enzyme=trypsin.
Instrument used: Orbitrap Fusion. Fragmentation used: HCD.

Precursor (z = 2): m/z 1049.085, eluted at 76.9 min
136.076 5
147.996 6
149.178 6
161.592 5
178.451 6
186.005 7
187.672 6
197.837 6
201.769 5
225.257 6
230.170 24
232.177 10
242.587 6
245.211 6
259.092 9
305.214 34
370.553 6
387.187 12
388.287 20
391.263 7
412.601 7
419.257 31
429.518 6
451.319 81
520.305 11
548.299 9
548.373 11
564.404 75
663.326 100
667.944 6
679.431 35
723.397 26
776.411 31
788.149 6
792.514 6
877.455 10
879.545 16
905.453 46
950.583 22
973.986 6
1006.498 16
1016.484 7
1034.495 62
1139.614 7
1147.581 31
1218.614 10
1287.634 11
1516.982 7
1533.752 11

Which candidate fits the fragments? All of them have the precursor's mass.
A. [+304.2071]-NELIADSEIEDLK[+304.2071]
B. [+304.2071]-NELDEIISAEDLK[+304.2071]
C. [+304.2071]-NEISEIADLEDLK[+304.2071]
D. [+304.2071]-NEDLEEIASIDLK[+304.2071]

D

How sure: 99%
Fragment annotation:
- 663.33: b(3)
- 451.32: y(1)
- 564.40: y(2)
- 1034.50: b(6)
- 905.45: b(5)
- 679.43: y(3)
- 305.21: tag ion
- 419.26: b(1)
- 776.41: b(4)
- 1147.58: b(7)
- 950.58: y(6)
- 1006.50: a(6)
- 879.55: y(5)
- 387.19: int. ASID
- 1287.63: b(9)-H2O
- 520.31: a(2)
- 1533.75: b(11)
- 877.46: a(5)
- 1218.61: b(8)
- 548.30: b(2)
- 259.09: int. EE
- 1016.48: b(6)-H2O
- 391.26: a(1)
- 792.51: y(4)